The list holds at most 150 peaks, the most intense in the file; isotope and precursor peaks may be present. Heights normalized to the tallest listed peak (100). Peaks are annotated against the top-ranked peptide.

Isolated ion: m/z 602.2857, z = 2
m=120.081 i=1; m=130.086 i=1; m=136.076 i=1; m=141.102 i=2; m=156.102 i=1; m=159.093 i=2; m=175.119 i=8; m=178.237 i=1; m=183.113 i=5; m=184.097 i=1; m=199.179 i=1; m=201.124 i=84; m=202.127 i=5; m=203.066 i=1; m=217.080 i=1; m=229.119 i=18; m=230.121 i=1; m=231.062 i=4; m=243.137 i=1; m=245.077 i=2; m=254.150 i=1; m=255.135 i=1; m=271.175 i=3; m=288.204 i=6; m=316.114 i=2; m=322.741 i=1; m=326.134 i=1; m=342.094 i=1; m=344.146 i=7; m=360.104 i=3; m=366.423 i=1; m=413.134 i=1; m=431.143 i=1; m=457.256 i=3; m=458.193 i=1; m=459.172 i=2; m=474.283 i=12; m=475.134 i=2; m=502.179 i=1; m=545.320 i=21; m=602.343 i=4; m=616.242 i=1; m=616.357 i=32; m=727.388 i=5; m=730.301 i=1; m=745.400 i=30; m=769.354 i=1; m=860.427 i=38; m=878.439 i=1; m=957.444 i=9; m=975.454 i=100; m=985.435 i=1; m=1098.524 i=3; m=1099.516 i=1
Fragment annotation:
- 159.093: imm. W
- 175.119: y1
- 201.124: a2
- 202.127: a2 13C
- 203.066: int(DD-28)
- 217.080: int(DE-28)
- 229.119: b2
- 230.121: b2 13C
- 231.062: int(DD)
- 245.077: int(DE)
- 271.175: y2-17
- 288.204: y2
- 316.114: int(DEA)
- 326.134: b3-18
- 342.094: int(DDE-18)
- 344.146: b3
- 360.104: int(DDE)
- 431.143: int(DDEA)
- 457.256: y3-17
- 459.172: b4
- 474.283: y3
- 545.320: y4
- 616.357: y5
- 727.388: y6-18
- 745.400: y6
- 860.427: y7
- 957.444: y8-18
- 975.454: y8
Assignment: DLDDEAAWIR 0.99
Modifications: none | Formula: C52H78N14O19 | Error: +0.1 ppm | Share of listed intensity explained: 93% | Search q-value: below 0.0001 | Neutral mass: 1202.557 Da

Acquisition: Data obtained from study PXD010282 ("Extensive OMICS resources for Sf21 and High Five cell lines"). The study's record names Spodoptera frugiperda and Trichoplusia ni. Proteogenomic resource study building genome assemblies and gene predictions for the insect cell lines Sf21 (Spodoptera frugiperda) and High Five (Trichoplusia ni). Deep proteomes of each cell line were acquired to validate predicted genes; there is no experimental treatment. Sample details: strain: High Five; material: cells; extract: tryptic peptides, high pH reversed-phase prefractionated; method: MaxQuant Andromeda peak list, HCD FTMS. Digestion of the proteins employed trypsin. These are deconvoluted peaks, so an ion of higher charge, the precursor included, can appear at its 1+ m/z.